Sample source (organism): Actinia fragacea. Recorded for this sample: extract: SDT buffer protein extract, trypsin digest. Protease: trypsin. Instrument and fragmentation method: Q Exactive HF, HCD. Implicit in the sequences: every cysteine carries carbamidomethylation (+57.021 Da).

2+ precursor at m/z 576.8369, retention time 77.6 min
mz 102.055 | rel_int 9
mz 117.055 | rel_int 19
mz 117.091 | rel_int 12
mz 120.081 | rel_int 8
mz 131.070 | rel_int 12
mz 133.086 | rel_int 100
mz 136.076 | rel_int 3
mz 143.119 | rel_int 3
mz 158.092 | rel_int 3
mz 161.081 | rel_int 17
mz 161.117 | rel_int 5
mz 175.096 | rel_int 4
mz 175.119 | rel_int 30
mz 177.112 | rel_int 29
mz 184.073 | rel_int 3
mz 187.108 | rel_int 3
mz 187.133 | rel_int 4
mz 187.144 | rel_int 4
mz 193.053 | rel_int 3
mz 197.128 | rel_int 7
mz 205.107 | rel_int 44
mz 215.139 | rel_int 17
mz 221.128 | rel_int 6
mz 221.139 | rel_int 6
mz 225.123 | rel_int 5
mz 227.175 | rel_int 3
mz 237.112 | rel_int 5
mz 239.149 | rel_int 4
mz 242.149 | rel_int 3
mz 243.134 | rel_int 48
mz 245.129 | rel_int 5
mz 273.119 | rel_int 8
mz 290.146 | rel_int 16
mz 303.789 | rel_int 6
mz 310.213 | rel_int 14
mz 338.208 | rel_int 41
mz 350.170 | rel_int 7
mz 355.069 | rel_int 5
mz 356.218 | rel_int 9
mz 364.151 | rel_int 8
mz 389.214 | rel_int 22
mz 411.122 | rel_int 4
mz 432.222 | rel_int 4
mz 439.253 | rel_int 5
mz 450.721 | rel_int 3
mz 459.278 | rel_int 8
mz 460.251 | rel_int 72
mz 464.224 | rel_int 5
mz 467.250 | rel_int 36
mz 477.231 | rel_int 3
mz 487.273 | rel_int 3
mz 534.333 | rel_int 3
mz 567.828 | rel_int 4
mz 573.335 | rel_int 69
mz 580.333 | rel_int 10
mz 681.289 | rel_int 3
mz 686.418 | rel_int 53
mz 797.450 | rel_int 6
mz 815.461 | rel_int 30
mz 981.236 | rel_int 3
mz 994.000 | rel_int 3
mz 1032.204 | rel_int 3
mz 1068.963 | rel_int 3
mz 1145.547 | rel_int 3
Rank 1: [Gln->pyro-Glu]-QLLELLAVDR
Confidence: 0.99
Not ruled out: nothing close
Modifications: cyclisation to pyroglutamate on the N-terminus; Chemical formula: C52H89N13O16; Theoretical neutral mass: 1151.6550 Da; Source protein: Protocadherin-like protein (LOC116305383, A0A6P8IZC5); Location: 898-907; Measured neutral mass: 1151.659 Da
Annotation: 102.055 Imm-E, 158.092 y1-NH3, 175.119 y1, 197.128 a2, 215.139 int(LE-CO), 225.123 b2, 227.175 int(LL), 243.134 int(LE), 273.119 y2-NH3, 290.146 y2, 310.213 a3, 338.208 b3, 356.218 int(LLE), 389.214 y3, 439.253 a4, 460.251 y4, 467.250 b4, 567.828 parent-H2O²⁺, 573.335 y5, 580.333 b5, 686.418 y6, 797.450 y7-H2O, 815.461 y7